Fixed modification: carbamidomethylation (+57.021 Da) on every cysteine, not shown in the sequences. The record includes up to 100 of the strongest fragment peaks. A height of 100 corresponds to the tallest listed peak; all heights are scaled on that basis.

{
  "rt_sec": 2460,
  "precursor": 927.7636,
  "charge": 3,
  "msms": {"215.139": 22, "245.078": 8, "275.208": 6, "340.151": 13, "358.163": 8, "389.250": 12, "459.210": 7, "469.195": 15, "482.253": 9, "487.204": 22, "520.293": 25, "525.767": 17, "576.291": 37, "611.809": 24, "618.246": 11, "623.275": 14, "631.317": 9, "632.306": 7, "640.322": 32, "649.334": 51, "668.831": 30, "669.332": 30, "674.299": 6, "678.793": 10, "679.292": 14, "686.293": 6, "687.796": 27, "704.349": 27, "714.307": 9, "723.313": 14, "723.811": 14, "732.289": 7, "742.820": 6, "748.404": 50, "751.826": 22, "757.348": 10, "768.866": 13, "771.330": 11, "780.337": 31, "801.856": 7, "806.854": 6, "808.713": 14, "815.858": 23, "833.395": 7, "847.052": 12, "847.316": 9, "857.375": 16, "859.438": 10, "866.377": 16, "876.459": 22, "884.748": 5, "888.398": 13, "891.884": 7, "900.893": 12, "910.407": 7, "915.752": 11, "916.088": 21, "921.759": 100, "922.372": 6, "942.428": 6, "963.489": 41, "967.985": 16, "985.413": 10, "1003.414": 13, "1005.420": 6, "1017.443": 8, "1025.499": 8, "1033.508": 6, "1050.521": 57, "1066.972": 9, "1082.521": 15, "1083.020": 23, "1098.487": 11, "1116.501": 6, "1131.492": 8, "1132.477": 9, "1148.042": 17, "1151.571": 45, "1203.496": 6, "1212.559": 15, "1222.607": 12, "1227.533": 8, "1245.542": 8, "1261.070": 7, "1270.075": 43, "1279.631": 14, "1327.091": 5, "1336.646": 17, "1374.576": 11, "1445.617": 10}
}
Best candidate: ELDEMNDRLEEAGGATSSQVEMNKK
ID confidence: 50%
Lower-ranked matches: EIDEMNDRLEEAGGATSSQVEMNKK (confidence 50%)
Mass alone cannot separate the I and L versions.
Peak identities, taking the likeliest candidate: precursor-H2O 3+ (921.759) | y9 (1050.521) | y5 (649.334) | y6 (748.404) | y10 (1151.571) | y23 2+ (1270.075) | y8 (963.489) | y10 2+ (576.291) | y12 2+ (640.322) | b14 2+ (780.337) | y13 2+ isotope (669.332) | y13 2+ (668.831) | y14 2+ (704.349) | b11 2+ (687.796) | y4 (520.293) | y11 2+ (611.809) | b15 2+ (815.858) | y20 2+ isotope (1083.020) | a2 (215.139) | b4 (487.204) | y7 (876.459) | b13 2+ (751.826) | y9 2+ (525.767) | y21 2+ (1148.042) | y13 (1336.646) | y18 2+ (967.985) | b16-H2O 2+ (857.375) | b16 2+ (866.377) | y20 2+ (1082.521) | y22 2+ (1212.559) | b4-H2O (469.195) | y12 (1279.631) | b12 2+ isotope (723.811) | y22 3+ (808.713) | b12 2+ (723.313) | b10 2+ (623.275) | b11-NH3 2+ (679.292) | b3-H2O (340.151) | b8 (1003.414) | y15 2+ (768.866) | y3 (389.250) | b17-H2O 2+ (900.893) | y11 (1222.607) | y23 3+ (847.052) | b9-H2O (1098.487) | b11 (1374.576) | b5 (618.246) | b14-H2O 2+ (771.330) | b11-H2O 2+ (678.793) | y7-NH3 (859.438) | b8-H2O (985.413) | b12 (1445.617) | b12-H2O 2+ (714.307) | y8 2+ (482.253) | b20 2+ (1066.972) | y5-H2O (631.317) | b7 (847.316) | b19 2+ (1017.443) | b10-H2O (1227.533) | b3 (358.163) | b10 (1245.542) | y19 2+ (1025.499) | internal-DE (245.078) | b21 2+ (1131.492) | y16 2+ (833.395) | y23-H2O 2+ (1261.070) | a4 (459.210) | b6 (732.289) | y5-NH3 (632.306) | b13-H2O 2+ (742.820) | y2 (275.208) | y9-NH3 (1033.508) | b15-H2O 2+ (806.854) | b9 (1116.501) | y24 3+ (884.748)

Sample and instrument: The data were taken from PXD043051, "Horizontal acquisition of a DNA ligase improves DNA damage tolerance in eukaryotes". Organism(s): Adineta vaga. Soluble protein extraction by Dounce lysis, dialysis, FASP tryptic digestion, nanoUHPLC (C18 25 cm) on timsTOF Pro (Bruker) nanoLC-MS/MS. Sample conditions: material: whole animal soluble protein extract. The proteins were cleaved with trypsin. These spectra were measured on timsTOF Pro.